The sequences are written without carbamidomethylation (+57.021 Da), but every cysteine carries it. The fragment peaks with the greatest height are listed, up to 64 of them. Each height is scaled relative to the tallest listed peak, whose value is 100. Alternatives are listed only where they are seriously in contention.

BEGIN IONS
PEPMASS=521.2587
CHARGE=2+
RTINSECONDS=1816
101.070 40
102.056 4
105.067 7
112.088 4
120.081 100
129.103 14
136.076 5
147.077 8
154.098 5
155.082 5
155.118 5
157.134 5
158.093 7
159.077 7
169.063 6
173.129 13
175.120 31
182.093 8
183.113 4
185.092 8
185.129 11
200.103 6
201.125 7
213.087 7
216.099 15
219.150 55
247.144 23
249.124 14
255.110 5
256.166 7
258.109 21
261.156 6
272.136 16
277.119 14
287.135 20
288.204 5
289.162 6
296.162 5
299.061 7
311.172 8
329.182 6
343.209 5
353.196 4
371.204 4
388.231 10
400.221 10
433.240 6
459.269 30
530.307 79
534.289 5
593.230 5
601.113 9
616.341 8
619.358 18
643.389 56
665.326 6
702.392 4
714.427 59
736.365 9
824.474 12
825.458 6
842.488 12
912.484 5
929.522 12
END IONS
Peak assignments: 433.24: y4; 534.29: y5 +T; 665.33: y6 +M; 736.37: y7 +A; 159.08: b2 +TG; 129.10: y1-H2O; 101.07: immonium Q; 120.08: immonium F
Top hit: TGFAMTGQTK
Confidence: good, 90%
PTMs: none; Molecular formula: C44H72N12O15S; Error: +6.5 ppm; Explained intensity: 20%; Observed mass: 1040.503 Da; Order not shown by the fragments: T1-G2, G7-K10
Probable second peptide in the scan: LSQAIAAVNR (2+), giving 175.12: y1; 201.13: b2; 289.16: y2; 329.18: b3; 388.23: y3; 400.22: b4; 459.27: y4; 530.31: y5; 643.39: y6; 714.43: y7; 842.49: y8

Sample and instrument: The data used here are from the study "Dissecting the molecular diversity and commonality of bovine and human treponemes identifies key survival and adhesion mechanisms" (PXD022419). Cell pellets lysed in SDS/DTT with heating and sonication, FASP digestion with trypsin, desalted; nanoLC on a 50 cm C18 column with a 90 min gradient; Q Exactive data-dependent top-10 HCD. Sample details: organism: Treponema sp. T19; material: cell pellet. Enzymatic digestion was performed using trypsin. Spectra from Q Exactive.